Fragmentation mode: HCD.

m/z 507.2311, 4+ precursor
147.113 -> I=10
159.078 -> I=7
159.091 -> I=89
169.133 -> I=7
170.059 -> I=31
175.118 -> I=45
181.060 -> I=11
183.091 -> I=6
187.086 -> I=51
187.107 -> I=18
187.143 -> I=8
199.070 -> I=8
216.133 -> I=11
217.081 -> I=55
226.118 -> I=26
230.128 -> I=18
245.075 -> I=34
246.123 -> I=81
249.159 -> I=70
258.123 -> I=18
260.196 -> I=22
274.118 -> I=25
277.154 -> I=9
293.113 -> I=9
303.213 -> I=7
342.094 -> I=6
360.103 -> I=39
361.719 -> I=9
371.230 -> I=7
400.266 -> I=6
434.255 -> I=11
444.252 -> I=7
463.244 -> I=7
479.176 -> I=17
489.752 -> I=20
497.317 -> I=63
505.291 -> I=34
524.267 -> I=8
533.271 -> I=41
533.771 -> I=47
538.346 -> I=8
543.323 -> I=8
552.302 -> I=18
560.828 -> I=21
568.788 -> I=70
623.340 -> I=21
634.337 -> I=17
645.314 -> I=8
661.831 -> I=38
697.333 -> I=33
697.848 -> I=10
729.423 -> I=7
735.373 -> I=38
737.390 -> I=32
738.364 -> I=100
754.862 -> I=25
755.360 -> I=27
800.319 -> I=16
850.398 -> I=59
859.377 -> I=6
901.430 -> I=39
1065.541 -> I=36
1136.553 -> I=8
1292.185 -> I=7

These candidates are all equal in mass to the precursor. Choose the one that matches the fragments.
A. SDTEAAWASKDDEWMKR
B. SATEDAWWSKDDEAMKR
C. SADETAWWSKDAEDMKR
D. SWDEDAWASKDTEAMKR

The answer is D. Matched ions (b and y): 3 for A, 6 for B, 4 for C and 15 for D.

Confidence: almost certain, 99%
Ion assignments: 159.091 = Imm-W | 246.123 = a2 | 568.788 = y10^2+ | 850.398 = y7 | 533.771 = y9^2+ isotope | 175.118 = y1 | 533.271 = y9^2+ | 360.103 = internal-DED | 661.831 = y11^2+ | 735.373 = y6 | 1065.541 = y9 | 505.291 = y4 | 755.360 = y13^2+ isotope | 274.118 = b2 | 754.862 = y13^2+ | 489.752 = y8^2+ | 634.337 = y5 | 434.255 = y3 | 1136.553 = y10 | 524.267 = y9-H2O^2+ | 303.213 = y2 | 342.094 = internal-DED-H2O